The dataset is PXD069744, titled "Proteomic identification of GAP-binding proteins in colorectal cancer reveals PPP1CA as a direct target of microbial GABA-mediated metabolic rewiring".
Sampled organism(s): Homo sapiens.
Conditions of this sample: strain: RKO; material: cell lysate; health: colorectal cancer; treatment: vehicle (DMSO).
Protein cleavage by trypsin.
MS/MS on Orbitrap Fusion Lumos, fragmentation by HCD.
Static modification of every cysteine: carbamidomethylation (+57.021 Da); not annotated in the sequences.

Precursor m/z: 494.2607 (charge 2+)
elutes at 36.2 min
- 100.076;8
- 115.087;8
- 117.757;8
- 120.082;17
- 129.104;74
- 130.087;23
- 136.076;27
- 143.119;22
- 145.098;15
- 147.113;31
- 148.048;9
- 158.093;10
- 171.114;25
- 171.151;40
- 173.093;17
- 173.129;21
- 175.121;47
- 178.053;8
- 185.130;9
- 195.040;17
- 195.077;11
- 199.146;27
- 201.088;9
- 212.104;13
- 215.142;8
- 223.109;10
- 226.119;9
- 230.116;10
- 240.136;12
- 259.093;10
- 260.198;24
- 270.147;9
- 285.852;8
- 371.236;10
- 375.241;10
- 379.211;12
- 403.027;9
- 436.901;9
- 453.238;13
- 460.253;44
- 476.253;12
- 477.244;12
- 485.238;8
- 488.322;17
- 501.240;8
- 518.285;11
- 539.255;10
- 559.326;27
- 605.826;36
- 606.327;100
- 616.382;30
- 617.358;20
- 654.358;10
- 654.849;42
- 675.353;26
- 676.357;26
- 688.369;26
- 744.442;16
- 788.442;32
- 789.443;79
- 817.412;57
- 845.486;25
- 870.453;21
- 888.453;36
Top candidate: VAEQ(deam)VGIDR
Confidence in the match: 0.99
Modifications: deamidation on Q4; Matched intensity: 21%; Cleavages seen: 6 of 8; Order not fixed by the main ion series: G6-D8
Annotated peaks: 817.41 -> y7+, 175.12 -> y1+, 460.25 -> y4+, 888.45 -> y8+, 559.33 -> y5+, 688.37 -> y6+, 171.11 -> b2+, 143.12 -> a2+, 158.09 -> y1-NH3+